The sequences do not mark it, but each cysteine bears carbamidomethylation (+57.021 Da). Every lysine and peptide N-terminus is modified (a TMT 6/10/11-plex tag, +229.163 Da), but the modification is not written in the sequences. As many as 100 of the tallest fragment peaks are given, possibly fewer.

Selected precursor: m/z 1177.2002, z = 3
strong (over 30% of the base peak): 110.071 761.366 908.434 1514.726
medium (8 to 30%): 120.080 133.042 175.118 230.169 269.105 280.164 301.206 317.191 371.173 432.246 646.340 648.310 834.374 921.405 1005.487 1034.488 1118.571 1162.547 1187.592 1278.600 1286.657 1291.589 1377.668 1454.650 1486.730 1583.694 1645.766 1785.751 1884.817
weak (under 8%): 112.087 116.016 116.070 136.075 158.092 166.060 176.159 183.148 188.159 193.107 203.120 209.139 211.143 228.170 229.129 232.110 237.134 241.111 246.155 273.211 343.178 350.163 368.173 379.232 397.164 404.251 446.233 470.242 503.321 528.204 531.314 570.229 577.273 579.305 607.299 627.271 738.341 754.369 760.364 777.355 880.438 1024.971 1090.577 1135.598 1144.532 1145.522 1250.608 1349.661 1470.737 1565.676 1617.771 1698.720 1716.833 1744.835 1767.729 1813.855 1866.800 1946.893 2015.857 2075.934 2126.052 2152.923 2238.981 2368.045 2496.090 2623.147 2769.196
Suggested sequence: AMVDDFPLCVHMVSDEYEQLSGEAMEAAR
Confidence: almost certain
Could also be: none close
PTMs: only the fixed ones; Molecular formula: C147[13C]4H234N37[15N]O51S4; Calculated monoisotopic mass: 3528.5873 Da; Share of listed intensity explained: 88%; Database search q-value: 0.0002; Protein: 60S ribosomal protein L10 (NEMVEDRAFT_v1g178746, A7RJH6); Location: 41-69; Species: Nematostella vectensis; Observed mass: 3528.579 Da
Peak assignments: 175.118 is y1; 246.155 is y2; 317.191 is y3; 446.233 is y4; 577.273 is y5; 648.310 is y6; 777.355 is y7; 834.374 is y8; 921.405 is y9; 1034.488 is y10; 1162.547 is y11; 1291.589 is y12; 1454.650 is y13; 1583.694 is y14; 1698.720 is y15; 1785.751 is y16; 1884.817 is y17; 2015.857 is y18; 2152.923 is y19; 2769.196 is y24; 301.206 is b1; 432.246 is b2; 531.314 is b3; 646.340 is b4; 761.366 is b5; 908.434 is b6; 1005.487 is b7; 1118.571 is b8; 1278.600 is b9; 1377.668 is b10; 1514.726 is b11; 1645.766 is b12; 1744.835 is b13; 1946.893 is b15; 2075.934 is b16; 2238.981 is b17; 2368.045 is b18; 2496.090 is b19; 158.092 is y1-17; 229.129 is y2-17; 1144.532 is y11-18; 1145.522 is y11-17; 1565.676 is y14-18; 1767.729 is y16-18; 1866.800 is y17-18; 1813.855 is b14-18; 273.211 is a1; 404.251 is a2; 503.321 is a3; 880.438 is a6; 1090.577 is a8; 1250.608 is a9; 1486.730 is a11; 1617.771 is a12; 1716.833 is a13; 183.148 is internal PL-28; 209.139 is internal VH-28; 211.143 is internal PL; 237.134 is internal VH; 241.111 is internal HM-28; 269.105 is internal HM; 368.173 is internal VHM; 371.173 is internal PLC; 397.164 is internal CVH; 470.242 is internal PLCV; 528.204 is internal CVHM; 607.299 is internal PLCVH; 738.341 is internal PLCVHM; 110.071 is imm(H); 112.087 is imm(R-17); 120.080 is imm(F); 133.042 is imm(C(cam)); 136.075 is imm(Y); 230.169 is cleaved tag

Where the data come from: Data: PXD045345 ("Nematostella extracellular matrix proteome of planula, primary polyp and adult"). The sample is from Nematostella vectensis. Digestion protease: trypsin. Tandem mass spectra were obtained on Q Exactive.